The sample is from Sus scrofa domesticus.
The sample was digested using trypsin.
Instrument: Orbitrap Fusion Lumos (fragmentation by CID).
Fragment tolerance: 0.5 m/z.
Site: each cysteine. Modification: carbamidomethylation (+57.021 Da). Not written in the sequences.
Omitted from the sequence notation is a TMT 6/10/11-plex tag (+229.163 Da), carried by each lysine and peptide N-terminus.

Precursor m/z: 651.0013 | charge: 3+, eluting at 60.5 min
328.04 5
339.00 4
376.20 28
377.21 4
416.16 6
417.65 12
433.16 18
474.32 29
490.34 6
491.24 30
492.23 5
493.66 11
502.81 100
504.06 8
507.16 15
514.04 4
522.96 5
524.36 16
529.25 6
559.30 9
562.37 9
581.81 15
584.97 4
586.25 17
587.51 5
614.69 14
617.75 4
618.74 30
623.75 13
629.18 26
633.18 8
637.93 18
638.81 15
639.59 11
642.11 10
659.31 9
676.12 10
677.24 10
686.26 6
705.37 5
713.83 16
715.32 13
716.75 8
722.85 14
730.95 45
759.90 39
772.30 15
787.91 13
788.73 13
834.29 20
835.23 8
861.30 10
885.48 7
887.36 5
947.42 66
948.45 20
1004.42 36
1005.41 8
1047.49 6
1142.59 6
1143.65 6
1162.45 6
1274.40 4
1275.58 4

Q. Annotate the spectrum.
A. 376.20 y1 +K, 491.24 y2 +D, 677.24 y3 +W, 1004.42 y6 +PDD, 502.81 y6++, 623.75 y8++ +EL, 490.34 b2 +LM[Oxidation], 705.37 b4 +SQ, 834.29 b5 +E, 417.65 b5++, 947.42 b6 +L, 474.32 b6++, 522.96 b7++ +P, 1274.40 b9 +DD, 637.93 b9++, 730.95 b10++ +W, 659.31 y3-H2O, 493.66 y6-H2O++, 1142.59 b8-NH3, 559.30 y7++ or b3-H2O, 377.21 y1 isotope, 492.23 y2 isotope, 835.23 b5 isotope, 948.45 b6 isotope, 1005.41 y6 isotope

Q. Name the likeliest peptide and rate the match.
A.
1. LM[Oxidation]SQELPDDWDK (prob. 99%)

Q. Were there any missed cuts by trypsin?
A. None were missed.